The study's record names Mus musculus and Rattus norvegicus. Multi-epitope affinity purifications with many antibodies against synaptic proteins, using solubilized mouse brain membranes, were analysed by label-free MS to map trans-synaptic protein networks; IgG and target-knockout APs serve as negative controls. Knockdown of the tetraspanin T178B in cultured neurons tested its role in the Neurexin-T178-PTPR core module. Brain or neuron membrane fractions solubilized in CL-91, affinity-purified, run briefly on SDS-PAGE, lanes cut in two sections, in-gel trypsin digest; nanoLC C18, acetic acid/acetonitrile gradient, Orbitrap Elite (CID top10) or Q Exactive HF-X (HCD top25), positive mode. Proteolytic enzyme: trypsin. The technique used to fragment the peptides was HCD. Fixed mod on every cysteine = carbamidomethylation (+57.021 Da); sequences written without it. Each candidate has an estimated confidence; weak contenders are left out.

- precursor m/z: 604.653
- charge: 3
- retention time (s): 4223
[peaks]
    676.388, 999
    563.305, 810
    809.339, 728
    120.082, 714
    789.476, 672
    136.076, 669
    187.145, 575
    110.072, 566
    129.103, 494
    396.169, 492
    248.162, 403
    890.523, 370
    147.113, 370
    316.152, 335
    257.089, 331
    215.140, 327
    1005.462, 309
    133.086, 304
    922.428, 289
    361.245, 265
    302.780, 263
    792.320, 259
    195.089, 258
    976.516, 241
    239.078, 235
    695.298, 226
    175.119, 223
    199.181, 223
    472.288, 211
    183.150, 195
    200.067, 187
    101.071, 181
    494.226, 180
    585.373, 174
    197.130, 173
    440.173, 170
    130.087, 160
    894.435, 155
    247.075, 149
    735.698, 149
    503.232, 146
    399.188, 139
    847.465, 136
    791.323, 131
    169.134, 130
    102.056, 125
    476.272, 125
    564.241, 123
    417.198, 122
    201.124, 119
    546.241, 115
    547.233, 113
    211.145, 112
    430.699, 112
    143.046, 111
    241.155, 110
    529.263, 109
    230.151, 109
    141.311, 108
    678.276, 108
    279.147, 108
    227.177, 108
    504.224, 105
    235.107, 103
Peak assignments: {"147.113": "y1", "248.162": "y2", "361.245": "y3", "476.272": "y4", "563.305": "y5", "676.388": "y6", "789.476": "y7", "890.523": "y8", "143.046": "b1", "200.067": "b2", "257.089": "b3", "695.298": "b7", "809.339": "b8", "922.428": "b9", "129.103": "y1-H2O", "130.087": "y1-NH3", "230.151": "y2-H2O", "239.078": "b3-H2O", "546.241": "b6-H2O", "547.233": "b6-NH3", "678.276": "b7-NH3", "791.323": "b8-H2O", "792.320": "b8-NH3", "396.169": "b8-H2O(2+)", "1005.462": "b10-H2O", "503.232": "b10-H2O(2+)", "894.435": "a9", "187.145": "int(IT-CO)", "195.089": "int(GH)", "197.130": "int(IT-H2O)", "199.181": "int(LL-CO)", "201.124": "int(LS)", "215.140": "int(IT)", "227.177": "int(LL)", "316.152": "int(LSD)", "417.198": "int(SDIT)", "440.173": "int(GHMN)", "110.072": "H immonium"}
Shortlist:
1. (fo)-NGGLGHMNITLLSDITK, 40%
2. (fo)-NGGLGHMNITLLSDLTK, 40%
3. something unlisted, 20%
Precursor neutral mass: 1810.937 Da